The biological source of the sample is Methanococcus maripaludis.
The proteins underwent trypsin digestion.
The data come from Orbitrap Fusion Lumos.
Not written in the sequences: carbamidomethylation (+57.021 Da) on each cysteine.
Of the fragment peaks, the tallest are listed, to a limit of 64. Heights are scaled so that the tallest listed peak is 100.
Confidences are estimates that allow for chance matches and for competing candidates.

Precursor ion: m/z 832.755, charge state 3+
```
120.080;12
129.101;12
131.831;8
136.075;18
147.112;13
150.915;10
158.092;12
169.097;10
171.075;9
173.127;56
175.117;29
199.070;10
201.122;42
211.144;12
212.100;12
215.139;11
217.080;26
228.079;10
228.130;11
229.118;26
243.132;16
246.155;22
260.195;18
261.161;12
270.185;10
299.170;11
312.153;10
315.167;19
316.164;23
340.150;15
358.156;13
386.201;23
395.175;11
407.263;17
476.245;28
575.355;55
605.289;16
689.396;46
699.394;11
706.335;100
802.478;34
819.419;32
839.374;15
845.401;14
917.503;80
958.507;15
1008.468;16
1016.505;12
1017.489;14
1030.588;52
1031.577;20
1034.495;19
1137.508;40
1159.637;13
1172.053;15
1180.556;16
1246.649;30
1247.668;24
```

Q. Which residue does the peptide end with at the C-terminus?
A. Lysine, symbol K.

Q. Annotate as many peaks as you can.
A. y8 = 917.503; y5 = 575.355; y9 = 1030.588; y6 = 689.396; b10 = 1137.508; y7 = 802.478; int. PAF = 316.164; imm Y = 136.075; y2 = 260.195; y3 = 407.263; b9 = 1008.468; y1 = 147.112; y10 = 1159.637; imm F = 120.080; a2 = 129.101

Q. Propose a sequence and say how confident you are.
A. VGVLMETYDEISEIDINPAFIK
Probability correct: 0.99
Also possible: none

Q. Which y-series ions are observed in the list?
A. y1, y2, y3, y5, y6, y7, y8, y9 and y10.

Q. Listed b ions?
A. b9 and b10.

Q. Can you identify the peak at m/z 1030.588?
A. m/z 1030.588, ion y9, the last 9 residues (IDINPAFIK), charge 1+.